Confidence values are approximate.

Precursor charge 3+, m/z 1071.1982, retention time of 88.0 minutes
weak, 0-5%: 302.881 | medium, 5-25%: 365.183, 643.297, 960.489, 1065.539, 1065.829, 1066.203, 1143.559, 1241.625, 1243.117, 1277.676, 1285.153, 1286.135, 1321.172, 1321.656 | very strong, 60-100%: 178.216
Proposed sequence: WFTHASPTLFNAGTNRPQLSSC[Carbamidomethyl]FLLSMK
Assignment confidence: uncertain, 60%
Other candidates: none of these, uncertain, 40%
Precursor neutral mass: 3210.573 Da
Labelled peaks: 365.183 is y3, 1241.625 is y22^2, 1285.153 is y23^2, 643.297 is b5, 1065.539 is precursor-17^3

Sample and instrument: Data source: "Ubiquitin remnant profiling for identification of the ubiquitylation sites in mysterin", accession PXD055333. The sample analysed here came from Homo sapiens. Sample details: strain: HEK293T; material: cells; genotype: mysterin RING finger and RZ finger mutant (H4014N/H4509A) overexpression; extract: K-ε-GG ubiquitin remnant peptide enrichment. Peptides were produced with trypsin as the protease. Instrument: Orbitrap Fusion Lumos (fragmentation by HCD).